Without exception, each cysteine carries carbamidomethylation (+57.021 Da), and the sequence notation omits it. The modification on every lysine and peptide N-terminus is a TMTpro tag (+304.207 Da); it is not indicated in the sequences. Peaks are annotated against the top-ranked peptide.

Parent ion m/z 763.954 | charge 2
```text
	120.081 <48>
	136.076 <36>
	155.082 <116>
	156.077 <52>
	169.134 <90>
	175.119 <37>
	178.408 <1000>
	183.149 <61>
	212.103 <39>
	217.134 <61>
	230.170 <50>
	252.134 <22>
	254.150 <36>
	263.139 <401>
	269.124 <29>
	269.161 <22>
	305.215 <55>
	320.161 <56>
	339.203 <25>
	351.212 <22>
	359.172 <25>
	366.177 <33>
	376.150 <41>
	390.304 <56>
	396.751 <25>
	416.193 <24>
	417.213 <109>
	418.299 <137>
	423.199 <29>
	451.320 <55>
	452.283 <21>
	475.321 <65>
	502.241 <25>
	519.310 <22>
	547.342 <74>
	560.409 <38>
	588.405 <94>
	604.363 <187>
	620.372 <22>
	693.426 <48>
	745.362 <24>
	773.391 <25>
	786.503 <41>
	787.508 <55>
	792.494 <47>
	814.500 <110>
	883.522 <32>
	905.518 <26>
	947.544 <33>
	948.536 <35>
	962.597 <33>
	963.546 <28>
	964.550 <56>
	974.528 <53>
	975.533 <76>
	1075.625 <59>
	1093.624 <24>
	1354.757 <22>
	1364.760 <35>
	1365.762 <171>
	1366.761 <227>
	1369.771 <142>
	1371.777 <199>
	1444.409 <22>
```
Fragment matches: {"120.08": "immonium F", "136.08": "immonium Y", "175.12": "y1", "305.22": "intact tag", "452.28": "b1", "693.43": "b4", "792.49": "b5", "905.52": "y8", "962.60": "b7", "1075.63": "y10"}
Call: FGIAVLGYLNR
Confidence: fairly high, 90%
Formula: C66[13C]7H116N16[15N]2O17; Calculated mass: 1525.8941 Da; Backbone bonds with an ion: 6 of 10; Protein's organism: Homo sapiens; Measured neutral mass: 1525.893 Da

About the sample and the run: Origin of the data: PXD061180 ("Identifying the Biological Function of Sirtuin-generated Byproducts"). Origin (species): Homo sapiens. Experimental condition: strain: HCT116; material: cell lysate; extract: soluble fraction after 48-58 °C heat gradient; multiplexed treatments: water control, O-acetyl-ADP-ribose, ADP-ribose, nicotinamide, NAD, AMP (1 mM each). Proteolytic enzyme: trypsin. Fragment spectra were generated by HCD and measured on Orbitrap Fusion Lumos.